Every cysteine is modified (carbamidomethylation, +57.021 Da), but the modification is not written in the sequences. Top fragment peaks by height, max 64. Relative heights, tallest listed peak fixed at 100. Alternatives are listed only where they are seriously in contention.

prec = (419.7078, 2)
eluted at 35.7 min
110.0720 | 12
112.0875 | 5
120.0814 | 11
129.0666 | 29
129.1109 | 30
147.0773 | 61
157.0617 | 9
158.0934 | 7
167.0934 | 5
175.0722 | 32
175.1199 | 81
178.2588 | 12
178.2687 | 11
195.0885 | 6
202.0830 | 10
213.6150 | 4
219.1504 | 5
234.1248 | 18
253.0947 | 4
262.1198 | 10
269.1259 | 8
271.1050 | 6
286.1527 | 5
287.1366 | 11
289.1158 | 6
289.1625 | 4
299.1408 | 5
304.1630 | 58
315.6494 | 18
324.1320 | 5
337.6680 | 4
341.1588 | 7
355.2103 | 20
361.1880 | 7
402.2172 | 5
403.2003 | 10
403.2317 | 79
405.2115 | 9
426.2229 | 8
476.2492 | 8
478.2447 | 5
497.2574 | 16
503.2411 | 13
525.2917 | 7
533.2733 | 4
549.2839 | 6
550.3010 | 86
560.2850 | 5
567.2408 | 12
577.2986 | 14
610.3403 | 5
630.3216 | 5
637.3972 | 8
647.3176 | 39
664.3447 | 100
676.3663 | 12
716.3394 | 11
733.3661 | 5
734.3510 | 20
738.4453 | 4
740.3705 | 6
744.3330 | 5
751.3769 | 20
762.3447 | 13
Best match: SSNFVER, 99%
Chemical formula: C35H55N11O13 | Precursor mass error: +3.5 ppm | Bonds covered: 6 of 6 | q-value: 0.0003 | Protein match: Hypothetical conserved protein (RHE_CH01423, Q2KAB0) | Position in protein: 64-70 | Observed mass: 837.401 Da | Residues whose order the peaks leave open: none
Fragment assignments: imm. R-NH3 112.09, imm. F 120.08, a2 147.08, b2-H2O 157.06, y1-NH3 158.09, b2 175.07, y1 175.12, internal SN 202.08, internal NF-CO 234.12, internal NF 262.12, b3-H2O 271.11, y2-H2O 286.15, y2-NH3 287.14, b3 289.12, y2 304.16, internal NFV 361.19, y3 403.23, y4-NH3 533.27, y4 550.30, y5-NH3 647.32, y5 664.34, y6-H2O 733.37, y6-NH3 734.35, y6 751.38

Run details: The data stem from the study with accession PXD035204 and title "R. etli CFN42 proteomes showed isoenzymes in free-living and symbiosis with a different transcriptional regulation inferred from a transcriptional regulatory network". The sample derives from Rhizobium etli CFN 42. Sample details: strain: CFN42; material: bacteroids from root nodules; setting: symbiosis with Phaseolus vulgaris; time: 18 days post-inoculation. Enzymatic digestion was performed using trypsin. The peptide ions were fragmented by HCD; the mass spectrometer was LTQ.